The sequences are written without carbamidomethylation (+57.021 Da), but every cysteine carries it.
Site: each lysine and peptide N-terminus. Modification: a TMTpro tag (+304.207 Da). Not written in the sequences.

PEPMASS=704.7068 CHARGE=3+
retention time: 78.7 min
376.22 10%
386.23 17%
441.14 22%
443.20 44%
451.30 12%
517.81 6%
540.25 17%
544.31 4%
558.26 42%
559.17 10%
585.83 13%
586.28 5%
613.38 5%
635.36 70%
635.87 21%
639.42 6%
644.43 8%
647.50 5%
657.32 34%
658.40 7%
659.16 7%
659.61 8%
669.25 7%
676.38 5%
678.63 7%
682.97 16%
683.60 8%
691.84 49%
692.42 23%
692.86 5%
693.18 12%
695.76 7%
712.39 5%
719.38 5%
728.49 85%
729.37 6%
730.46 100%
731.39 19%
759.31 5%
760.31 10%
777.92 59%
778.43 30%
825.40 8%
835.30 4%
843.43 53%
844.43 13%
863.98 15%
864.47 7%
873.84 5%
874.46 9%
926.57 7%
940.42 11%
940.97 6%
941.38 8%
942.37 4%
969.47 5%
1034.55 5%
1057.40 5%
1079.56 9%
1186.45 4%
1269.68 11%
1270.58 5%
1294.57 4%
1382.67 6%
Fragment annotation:
386.23 → y4
443.20 → y5 +G
558.26 → y6 +D
657.32 → y7 +V
843.43 → y8 +W
1057.40 → y10 +DV
1186.45 → y11 +E
1382.67 → y13 +PV
691.84 → y13++
376.22 → b1 +A
544.31 → b3 +PA
730.46 → b5 +SV
926.57 → b7 +PV
585.83 → b9++ +ED
1269.68 → b10 +V
635.36 → b10++
728.49 → b11++ +W
777.92 → b12++ +V
863.98 → b14++ +DG
940.97 → b16++ +PG
969.47 → b17++ +G
540.25 → y6-H2O
825.40 → y8-H2O
682.97 → y13-H2O++
613.38 → b4-H2O
712.39 → b5-H2O
719.38 → b11-H2O++
559.17 → y6 13C
658.40 → y7 13C
731.39 → b5 13C
844.43 → y8 13C
1270.58 → b10 13C
Call: APASVPVEDVWVDGPGGR
Est. probability: 99%
Other contenders: n/a
Share of listed intensity explained: 72% | Bond coverage: 13 of 17 | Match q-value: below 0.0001 | Species: Streptomyces formicae | Observed mass: 2111.099 Da

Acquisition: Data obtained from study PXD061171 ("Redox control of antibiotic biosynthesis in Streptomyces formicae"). Organism: Streptomyces formicae. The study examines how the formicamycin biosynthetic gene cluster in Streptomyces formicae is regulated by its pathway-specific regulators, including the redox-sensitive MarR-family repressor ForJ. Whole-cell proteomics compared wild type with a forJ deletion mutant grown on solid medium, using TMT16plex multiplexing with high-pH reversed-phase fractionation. Peptides were produced with trypsin as the protease. How were the spectra acquired? On Orbitrap Eclipse, using CID. The fragment scans are low resolution (about ±0.5 m/z).